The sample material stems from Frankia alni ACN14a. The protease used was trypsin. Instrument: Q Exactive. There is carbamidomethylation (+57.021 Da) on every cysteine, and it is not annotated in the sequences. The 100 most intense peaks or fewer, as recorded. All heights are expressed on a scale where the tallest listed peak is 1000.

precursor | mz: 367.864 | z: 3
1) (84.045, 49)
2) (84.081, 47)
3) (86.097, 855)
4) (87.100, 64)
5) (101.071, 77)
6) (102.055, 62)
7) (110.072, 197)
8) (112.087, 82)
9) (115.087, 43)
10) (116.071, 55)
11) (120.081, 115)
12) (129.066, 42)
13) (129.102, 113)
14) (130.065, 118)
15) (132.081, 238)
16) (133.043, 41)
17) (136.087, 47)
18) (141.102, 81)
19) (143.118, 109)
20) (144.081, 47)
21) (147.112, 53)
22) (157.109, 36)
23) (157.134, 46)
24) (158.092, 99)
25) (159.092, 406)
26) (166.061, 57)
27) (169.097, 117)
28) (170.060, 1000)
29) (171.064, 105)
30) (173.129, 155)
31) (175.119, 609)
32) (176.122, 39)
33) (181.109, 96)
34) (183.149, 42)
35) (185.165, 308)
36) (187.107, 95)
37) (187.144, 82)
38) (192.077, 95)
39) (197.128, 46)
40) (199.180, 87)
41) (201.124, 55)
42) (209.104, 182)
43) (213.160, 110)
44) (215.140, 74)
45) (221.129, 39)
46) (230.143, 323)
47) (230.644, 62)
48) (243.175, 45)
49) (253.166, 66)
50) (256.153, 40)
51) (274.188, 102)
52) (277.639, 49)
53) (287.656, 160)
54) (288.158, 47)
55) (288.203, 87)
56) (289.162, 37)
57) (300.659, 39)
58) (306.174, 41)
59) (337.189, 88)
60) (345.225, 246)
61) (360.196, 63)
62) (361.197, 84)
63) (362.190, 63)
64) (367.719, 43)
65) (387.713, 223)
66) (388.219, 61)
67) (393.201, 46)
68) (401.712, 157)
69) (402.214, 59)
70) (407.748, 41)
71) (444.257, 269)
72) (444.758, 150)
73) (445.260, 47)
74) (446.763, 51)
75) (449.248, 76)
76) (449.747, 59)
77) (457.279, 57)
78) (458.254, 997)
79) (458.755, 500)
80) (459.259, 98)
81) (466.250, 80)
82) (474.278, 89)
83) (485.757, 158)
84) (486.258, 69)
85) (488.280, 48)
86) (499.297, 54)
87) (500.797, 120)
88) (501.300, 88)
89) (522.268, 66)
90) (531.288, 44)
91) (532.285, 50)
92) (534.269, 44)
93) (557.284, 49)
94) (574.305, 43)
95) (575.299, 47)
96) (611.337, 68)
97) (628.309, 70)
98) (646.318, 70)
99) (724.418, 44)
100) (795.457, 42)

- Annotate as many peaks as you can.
  175.119: y1; 288.203: y2; 345.225: y3; 531.288: y5; 646.318: y6; 401.712: y7(2+); 458.254: y8(2+); 157.109: y1-H2O; 158.092: y1-NH3; 393.201: y7-NH3(2+); 449.248: y8-H2O(2+); 277.639: b4-NH3(2+); 362.190: precursor-NH3(3+); 84.045: imm. E-H2O; 86.097: imm. L/I; 102.055: imm. E; 112.087: imm. R-NH3; 159.092: imm. W; 87.100: imm. L/I M+1; 176.122: y1 M+1; 402.214: y7(2+) M+1; 449.747: y8-H2O(2+) M+1; 458.755: y8(2+) M+1; 459.259: y8(2+) M+2

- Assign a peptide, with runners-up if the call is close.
  WLRDGEGLR
Chance of being right: 0.99

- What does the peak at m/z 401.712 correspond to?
  m/z 401.712 is labelled y7(2+), which refers to the last 7 residues (RDGEGLR), charge 2+.

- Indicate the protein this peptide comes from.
  Branched-chain amino acid aminotransferase (FRAAL4661, Q0RGT3), residues 143 to 151.